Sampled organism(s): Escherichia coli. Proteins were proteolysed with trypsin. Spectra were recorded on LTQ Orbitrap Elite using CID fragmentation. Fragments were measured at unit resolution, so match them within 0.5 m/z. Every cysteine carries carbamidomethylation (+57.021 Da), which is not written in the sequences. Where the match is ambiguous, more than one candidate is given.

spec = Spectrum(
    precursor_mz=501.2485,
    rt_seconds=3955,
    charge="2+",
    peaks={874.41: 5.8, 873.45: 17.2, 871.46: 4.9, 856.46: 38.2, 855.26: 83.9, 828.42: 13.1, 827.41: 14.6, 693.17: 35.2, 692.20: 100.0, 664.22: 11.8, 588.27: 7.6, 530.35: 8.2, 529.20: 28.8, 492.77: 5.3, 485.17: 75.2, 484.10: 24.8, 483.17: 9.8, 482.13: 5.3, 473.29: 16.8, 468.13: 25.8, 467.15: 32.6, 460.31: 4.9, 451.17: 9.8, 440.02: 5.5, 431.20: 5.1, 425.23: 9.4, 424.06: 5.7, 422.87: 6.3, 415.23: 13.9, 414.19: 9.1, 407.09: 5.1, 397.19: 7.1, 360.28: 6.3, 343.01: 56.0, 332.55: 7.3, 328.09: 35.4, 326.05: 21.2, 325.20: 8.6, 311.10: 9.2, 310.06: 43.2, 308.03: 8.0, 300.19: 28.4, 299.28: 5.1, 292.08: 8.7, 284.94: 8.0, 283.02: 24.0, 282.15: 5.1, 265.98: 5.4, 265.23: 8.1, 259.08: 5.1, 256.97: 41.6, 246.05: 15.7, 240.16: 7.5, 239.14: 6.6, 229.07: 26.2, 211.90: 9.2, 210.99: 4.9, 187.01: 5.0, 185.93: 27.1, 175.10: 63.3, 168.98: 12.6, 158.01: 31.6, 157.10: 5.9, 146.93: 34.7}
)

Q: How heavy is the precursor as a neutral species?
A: 1000.482 Da; that is (m/z − 1.00728) times 2.

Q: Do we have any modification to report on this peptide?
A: Yes. Modification list: cyclisation to pyroglutamate on the N-terminus.

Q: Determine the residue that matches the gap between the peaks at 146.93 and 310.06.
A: Gap: 163.13 | Match: tyrosine (Y) | Residue mass: 163.06

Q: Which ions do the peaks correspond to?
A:
| m/z | ion |
|---|---|
| 146.93 | y1 +K |
| 310.06 | y2 +Y |
| 473.29 | y3 +Y |
| 259.08 | b2 +(pyro)-QF |
| 415.23 | b3 +R |
| 529.20 | b4 +N |
| 265.23 | b4^2 |
| 692.20 | b5 +Y |
| 855.26 | b6 +Y |
| 292.08 | y2-H2O |
| 397.19 | b3-H2O |
| 664.22 | a5 |
| 530.35 | b4 isotope |
| 693.17 | b5 isotope |
| 856.46 | b6 isotope |

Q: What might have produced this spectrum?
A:
1) (pyro)-QFRNYYK (probable)

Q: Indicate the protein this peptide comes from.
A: Small ribosomal subunit protein uS4 (rpsD, P0A7W0), residues 71 to 77.

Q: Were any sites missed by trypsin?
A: It contains 1, located after R3.

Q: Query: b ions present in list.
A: b2, b3, b4, b5 and b6.